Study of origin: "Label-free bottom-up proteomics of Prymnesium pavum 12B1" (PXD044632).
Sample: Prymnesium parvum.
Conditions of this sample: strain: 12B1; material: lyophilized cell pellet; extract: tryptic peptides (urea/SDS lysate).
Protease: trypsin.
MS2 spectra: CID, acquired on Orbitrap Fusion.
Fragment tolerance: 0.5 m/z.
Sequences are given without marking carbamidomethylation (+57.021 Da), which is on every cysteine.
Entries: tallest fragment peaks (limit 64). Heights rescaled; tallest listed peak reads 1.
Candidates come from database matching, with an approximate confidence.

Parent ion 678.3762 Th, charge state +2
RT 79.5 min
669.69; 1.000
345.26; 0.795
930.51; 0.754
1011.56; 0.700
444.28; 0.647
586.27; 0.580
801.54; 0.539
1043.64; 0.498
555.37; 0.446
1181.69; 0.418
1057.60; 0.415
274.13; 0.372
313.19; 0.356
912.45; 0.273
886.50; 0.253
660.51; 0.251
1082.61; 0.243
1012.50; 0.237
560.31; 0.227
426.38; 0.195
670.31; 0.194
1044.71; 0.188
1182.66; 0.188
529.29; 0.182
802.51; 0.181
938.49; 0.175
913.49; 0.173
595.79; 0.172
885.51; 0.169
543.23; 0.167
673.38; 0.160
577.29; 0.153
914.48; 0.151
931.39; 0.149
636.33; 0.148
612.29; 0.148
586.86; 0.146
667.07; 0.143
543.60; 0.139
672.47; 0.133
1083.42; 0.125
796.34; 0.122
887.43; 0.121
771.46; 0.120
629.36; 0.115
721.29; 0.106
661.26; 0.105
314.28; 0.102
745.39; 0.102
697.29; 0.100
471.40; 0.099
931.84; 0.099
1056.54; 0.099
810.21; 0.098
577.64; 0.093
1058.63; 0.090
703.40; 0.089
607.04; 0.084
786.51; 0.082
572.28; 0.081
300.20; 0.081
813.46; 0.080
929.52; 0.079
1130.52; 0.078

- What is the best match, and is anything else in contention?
  LAQLEEEVVAVR (99%)

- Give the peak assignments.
  274.13,y2 +VR
345.26,y3 +A
444.28,y4 +V
672.47,y6 +EV
801.54,y7 +E
930.51,y8 +E
1043.64,y9 +L
586.27,y10++ +Q
313.19,b3 +LAQ
426.38,b4 +L
555.37,b5 +E
813.46,b7 +EE
912.45,b8 +V
1011.56,b9 +V
1082.61,b10 +A
1181.69,b11 +V
796.34,b7-NH3
669.69,precursor-H2O++
802.51,y7 isotope
931.39,y8 isotope
1012.50,b9 isotope
1044.71,y9 isotope
1083.42,b10 isotope
1182.66,b11 isotope

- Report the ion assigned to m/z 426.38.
  For m/z 426.38, the assignment is b4: the first 4 residues (LAQL), charge 1+.

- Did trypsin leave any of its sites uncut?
  It has none.

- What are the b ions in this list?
  b3, b4, b5, b7, b8, b9, b10 and b11.